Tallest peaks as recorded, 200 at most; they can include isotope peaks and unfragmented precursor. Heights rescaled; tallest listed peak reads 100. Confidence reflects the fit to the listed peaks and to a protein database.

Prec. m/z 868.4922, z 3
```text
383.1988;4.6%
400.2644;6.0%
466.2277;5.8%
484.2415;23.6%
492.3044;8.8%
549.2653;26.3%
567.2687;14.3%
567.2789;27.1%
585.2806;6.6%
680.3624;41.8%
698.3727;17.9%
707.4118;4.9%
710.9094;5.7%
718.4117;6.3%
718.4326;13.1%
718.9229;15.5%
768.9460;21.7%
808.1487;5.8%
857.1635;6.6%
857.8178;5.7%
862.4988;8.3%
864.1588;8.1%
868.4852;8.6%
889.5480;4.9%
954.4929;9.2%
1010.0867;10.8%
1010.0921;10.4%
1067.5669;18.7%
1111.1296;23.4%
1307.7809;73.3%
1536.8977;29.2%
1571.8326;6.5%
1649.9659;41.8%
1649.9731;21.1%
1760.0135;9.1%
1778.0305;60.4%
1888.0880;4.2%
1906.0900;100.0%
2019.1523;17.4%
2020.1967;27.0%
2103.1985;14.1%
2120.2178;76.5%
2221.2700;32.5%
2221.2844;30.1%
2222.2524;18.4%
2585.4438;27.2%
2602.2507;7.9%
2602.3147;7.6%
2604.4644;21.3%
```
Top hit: [Gln->pyro-Glu]-QASLTTLQQITQPQVGQVSLVKPR, 90%
Calculated mass: 2602.4442 Da
Error: +4.0 ppm
Cleavages seen: 11 of 23
Neutral mass: 2602.455 Da
Residues the ladder does not order: Q1-L4, P13-V15, G16-V21, K22-R24
Identified fragments: 383.20 b(4) | 400.26 y(3) | 466.23 b(5)-H2O | 484.24 b(5) | 492.30 y(9)^2 | 567.28 b(6)-H2O | 585.28 b(6) | 680.36 b(7)-H2O | 698.37 b(7) | 718.43 y(13)^2 | 768.95 y(14)^2 | 862.50 parent-H2O^3 | 868.49 parent^3 | 954.49 b(9) | 1010.09 y(18)^2 | 1067.57 b(10) | 1111.13 y(20)^2 | 1307.78 y(12) | 1536.90 y(14) | 1649.97 y(15) | 1760.01 y(16)-H2O | 1778.03 y(16) | 1888.09 y(17)-H2O | 1906.09 y(17) | 2019.15 y(18) | 2103.20 y(19)-NH3 | 2120.22 y(19) | 2221.27 y(20)

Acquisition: Proteins were subjected to digestion with trypsin. Instrument = timsTOF HT.